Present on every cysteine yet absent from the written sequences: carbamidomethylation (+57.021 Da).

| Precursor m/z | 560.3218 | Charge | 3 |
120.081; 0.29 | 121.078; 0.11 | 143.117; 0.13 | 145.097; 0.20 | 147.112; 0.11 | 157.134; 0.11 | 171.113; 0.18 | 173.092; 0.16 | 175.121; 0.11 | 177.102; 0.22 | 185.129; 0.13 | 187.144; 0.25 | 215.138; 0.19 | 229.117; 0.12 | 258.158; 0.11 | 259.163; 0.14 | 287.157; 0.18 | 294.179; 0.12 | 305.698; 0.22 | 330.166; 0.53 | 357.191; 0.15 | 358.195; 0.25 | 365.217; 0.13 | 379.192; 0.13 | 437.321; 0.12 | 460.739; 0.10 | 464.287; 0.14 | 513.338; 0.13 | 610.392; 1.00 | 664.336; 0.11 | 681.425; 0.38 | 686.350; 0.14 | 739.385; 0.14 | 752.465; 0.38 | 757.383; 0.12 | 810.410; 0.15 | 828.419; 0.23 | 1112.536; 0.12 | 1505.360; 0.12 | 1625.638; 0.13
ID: TAANALSGAAVAAPPVAVK
Probability: 99%
PTMs: none
Molecular formula: C74H127N21O23
Calculated monoisotopic mass: 1677.9414 Da
Precursor error: +1.3 ppm
Explained intensity: 53%
Backbone bonds with an ion: 9 of 18
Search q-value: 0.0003
Protein: AAA+ ATPase domain-containing protein (LOC112273259, A0A2K1IVC6)
Residues: 115-133
Observed mass: 1677.944 Da
Order not fixed by the main ion series: T1-A2, A3-G8, P15-V18
Fragment assignments: 610.392 y6 | 681.425 y7 | 752.465 y8 | 828.419 b10 | 305.698 y6^2+ | 145.097 a2 | 171.113 int. AV | 173.092 b2 | 810.410 b10-H2O | 686.350 b8 | 464.287 int. PPVAV | 513.338 y5 | 143.117 int. AV-CO | 365.217 int. APPV | 185.129 int. AL | 757.383 b9 | 294.179 int. PPV | 147.112 y1 | 157.134 int. AL-CO

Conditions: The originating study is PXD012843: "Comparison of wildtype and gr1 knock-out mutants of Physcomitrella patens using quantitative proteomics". Sample origin: Physcomitrium patens. Protease used: trypsin. The fragmentation method was HCD, and the measurements were made on Q Exactive.